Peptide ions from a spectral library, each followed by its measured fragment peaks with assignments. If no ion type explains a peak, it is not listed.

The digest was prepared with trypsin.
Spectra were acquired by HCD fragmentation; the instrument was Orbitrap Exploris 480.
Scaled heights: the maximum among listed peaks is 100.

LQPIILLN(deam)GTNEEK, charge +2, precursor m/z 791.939
[
	1341.728 | 100 [y12]
	242.150 | 71 [b2]
	905.420 | 63 [y8]
	1018.505 | 63 [y9]
	1131.589 | 61 [y10]
	211.144 | 57 [int. PI]
	671.367 | 56 [y12^2]
	183.149 | 48 [int. PI-CO]
	324.228 | 43 [int. PII]
	677.310 | 33 [y6]
	437.312 | 27 [int. PIIL]
	225.123 | 20 [b2-NH3]
	147.113 | 15 [y1]
	550.396 | 14 [int. PIILL]
	129.102 | 11 [y1-H2O]
	1244.678 | 8 [y11]
	227.175 | 8 [int. II]
	199.180 | 8 [int. II-CO]
	339.204 | 7 [b3]
	452.288 | 7 [b4]
	276.156 | 6 [y2]
	726.391 | 6 [y13-H2O^2]
]
Estimated probability: 98%

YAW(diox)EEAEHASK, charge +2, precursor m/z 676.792
[
	136.076 | 100 [imm(Y)]
	207.113 | 68 [a2]
	1118.474 | 48 [y9]
	900.405 | 45 [y8]
	235.107 | 41 [b2]
	771.362 | 38 [y7]
	1189.513 | 28 [y10]
	642.321 | 28 [y6]
	595.259 | 26 [y10^2]
	129.102 | 22 [y1-H2O]
	453.176 | 22 [b3]
	1101.453 | 22 [y9-NH3]
	442.241 | 20 [y4]
	559.741 | 18 [y9^2]
	234.146 | 18 [y2]
	147.113 | 15 [y1]
	305.182 | 14 [y3]
	110.071 | 13 [imm(H)]
	571.282 | 13 [y5]
	668.290 | 12 [precursor-H2O^2 isotope]
	667.783 | 11 [precursor-H2O^2]
	882.397 | 10 [y8-H2O]
	753.353 | 7 [y7-H2O]
	348.118 | 7 [int. W(diox)E]
	130.086 | 6 [y1-NH3]
	1100.466 | 6 [y9-H2O]
	1048.404 | 6 [b8]
	582.217 | 6 [b4]
	290.114 | 5 [int. AW(diox)]
	550.736 | 5 [y9-H2O^2]
	209.103 | 5 [int. HA]
	425.178 | 5 [a3]
	586.254 | 5 [y10-H2O^2]
	320.125 | 4 [int. W(diox)E-CO]
	419.155 | 4 [int. AW(diox)E]
]
Estimated probability: 90%